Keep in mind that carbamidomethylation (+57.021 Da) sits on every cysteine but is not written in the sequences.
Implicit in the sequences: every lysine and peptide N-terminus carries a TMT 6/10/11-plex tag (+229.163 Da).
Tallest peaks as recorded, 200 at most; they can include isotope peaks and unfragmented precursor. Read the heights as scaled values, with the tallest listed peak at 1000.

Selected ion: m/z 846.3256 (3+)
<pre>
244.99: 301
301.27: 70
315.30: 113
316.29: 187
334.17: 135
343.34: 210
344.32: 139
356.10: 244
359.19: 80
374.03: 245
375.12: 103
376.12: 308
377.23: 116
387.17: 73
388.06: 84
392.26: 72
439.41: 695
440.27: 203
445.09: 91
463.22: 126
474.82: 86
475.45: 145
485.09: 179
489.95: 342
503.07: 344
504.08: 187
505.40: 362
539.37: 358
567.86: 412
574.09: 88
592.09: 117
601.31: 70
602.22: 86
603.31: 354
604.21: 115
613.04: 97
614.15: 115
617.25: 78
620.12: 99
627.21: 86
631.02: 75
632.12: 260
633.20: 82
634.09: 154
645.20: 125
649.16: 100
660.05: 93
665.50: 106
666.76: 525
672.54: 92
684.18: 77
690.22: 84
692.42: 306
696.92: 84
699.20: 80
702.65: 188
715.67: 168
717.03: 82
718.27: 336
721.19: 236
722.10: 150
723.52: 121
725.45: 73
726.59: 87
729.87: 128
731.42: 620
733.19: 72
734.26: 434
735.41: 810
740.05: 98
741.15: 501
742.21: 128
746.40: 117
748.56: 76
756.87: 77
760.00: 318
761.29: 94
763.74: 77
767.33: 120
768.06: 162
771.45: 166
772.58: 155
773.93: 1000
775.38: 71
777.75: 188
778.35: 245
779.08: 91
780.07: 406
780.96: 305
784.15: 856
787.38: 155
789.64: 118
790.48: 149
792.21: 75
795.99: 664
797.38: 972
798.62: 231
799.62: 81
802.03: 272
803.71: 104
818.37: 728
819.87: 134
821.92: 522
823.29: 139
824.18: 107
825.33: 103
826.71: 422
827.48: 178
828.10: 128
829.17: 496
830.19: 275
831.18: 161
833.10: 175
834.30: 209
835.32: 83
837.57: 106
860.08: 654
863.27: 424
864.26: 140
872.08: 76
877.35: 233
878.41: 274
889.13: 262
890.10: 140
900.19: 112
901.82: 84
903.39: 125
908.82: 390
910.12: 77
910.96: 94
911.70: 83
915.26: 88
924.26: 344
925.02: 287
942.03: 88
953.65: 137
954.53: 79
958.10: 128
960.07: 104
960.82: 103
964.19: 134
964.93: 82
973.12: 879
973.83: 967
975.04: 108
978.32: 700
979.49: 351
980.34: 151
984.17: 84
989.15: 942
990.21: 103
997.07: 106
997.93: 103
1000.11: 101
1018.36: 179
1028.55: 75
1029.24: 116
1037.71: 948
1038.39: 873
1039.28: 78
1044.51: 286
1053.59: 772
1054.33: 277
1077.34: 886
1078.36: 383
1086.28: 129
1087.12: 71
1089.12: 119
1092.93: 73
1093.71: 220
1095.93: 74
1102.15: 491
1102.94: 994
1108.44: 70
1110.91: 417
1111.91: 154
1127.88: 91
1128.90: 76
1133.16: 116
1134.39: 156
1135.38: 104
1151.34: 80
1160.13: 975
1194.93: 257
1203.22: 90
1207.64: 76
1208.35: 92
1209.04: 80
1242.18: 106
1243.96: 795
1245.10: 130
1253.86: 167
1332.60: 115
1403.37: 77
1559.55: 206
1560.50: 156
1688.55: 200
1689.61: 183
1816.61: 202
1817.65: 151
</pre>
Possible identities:
  EMLMEDVGS[+79.9663]EEEQEEEDEA, 90%
Mods: phosphorylation on S9
Error: -1.9 ppm
Share of listed intensity explained: 32%
Bond coverage: 14 of 18
Observed mass: 2535.955 Da
Peptide ends: one end was not made by the enzyme
Order taken from the database: M2-L3, D6-V7, S9-E10, E18-A19
Ion assignments: 334.17 y3, 359.19 b1, 463.22 y4, 592.09 y5, 602.22 b9-H3PO4++, 603.31 b3, 604.21 b3 isotope, 666.76 b10-H3PO4++, 715.67 b10++, 721.19 y6, 731.42 b11-H3PO4++, 734.26 b4, 780.07 b11++, 795.99 b12-H3PO4++, 860.08 b13-H3PO4++, 863.27 b5, 864.26 b5 isotope, 908.82 b13++, 924.26 b14-H3PO4++, 973.83 b14++, 978.32 y8 or b6, 989.15 b15-H3PO4++, 1037.71 b15++, 1053.59 b16-H3PO4++, 1077.34 b7, 1078.36 b7 isotope, 1102.15 b16++, 1110.91 b17-H3PO4++, 1134.39 b8, 1135.38 b8 isotope, 1160.13 b17++, 1403.37 y11, 1559.55 b11 or y13, 1688.55 b12, 1689.61 b12 isotope, 1816.61 b13, 1817.65 b13 isotope

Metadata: Taxonomy: Homo sapiens. The sample: strain: HEK293T; material: cells; extract: phosphopeptide enrichment (Fe-NTA); fraction: 1. Proteins were proteolysed with trypsin. Note that the data were acquired on Orbitrap Fusion Lumos with CID fragmentation. The fragment scans are low resolution (about ±0.5 m/z).